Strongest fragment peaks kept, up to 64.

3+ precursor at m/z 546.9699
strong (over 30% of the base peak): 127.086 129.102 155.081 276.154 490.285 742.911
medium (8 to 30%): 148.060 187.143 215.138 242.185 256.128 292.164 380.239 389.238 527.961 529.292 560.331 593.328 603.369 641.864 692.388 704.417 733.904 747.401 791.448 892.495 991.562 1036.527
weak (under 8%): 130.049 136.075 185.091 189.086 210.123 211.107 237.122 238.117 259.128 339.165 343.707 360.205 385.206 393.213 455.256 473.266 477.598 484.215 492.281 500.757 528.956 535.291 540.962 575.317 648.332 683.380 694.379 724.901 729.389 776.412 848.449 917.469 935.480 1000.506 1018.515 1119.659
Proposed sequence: GPTTYKVTSTLTIKE [high, 99%]
Mods: none | Chemical formula: C73H123N17O25 | Monoisotopic mass: 1637.8876 Da | Error: +0.2 ppm | Share of listed intensity explained: 73% | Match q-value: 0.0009 | Measured neutral mass: 1637.888 Da | Stretches of unproven order: none
Fragment assignments:
148.060 y1
276.154 y2
389.238 y3
490.285 y4
603.369 y5
704.417 y6
791.448 y7
892.495 y8
991.562 y9
1119.659 y10
560.331 y10(2+)
641.864 y11(2+)
692.388 y12(2+)
742.911 y13(2+)
527.961 y14(3+)
155.081 b2
256.128 b3
648.332 b6
747.401 b7
848.449 b8
935.480 b9
1036.527 b10
130.049 y1-H2O
259.128 y2-NH3
343.707 y6-H2O(2+)
683.380 y12-H2O(2+)
733.904 y13-H2O(2+)
238.117 b3-H2O
339.165 b4-H2O
729.389 b7-H2O
917.469 b9-H2O
1018.515 b10-H2O
127.086 a2
540.962 parent-H2O(3+)
187.143 int. TL-CO
189.086 int. TS
215.138 int. TL
242.185 int. IK
292.164 int. YK
393.213 int. TYK
492.281 int. TYKV
136.075 imm Y

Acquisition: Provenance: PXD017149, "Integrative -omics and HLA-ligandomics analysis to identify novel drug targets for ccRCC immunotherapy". The sample comes from Homo sapiens. Experimental condition: material: tumor tissue; clinical group: clear cell renal cell carcinoma; extract: HLA class II peptides (Tü39 and L243 immunoprecipitation). The analysis was done without digesting the sample with a protease. Recorded with HCD fragmentation (instrument: LTQ Orbitrap).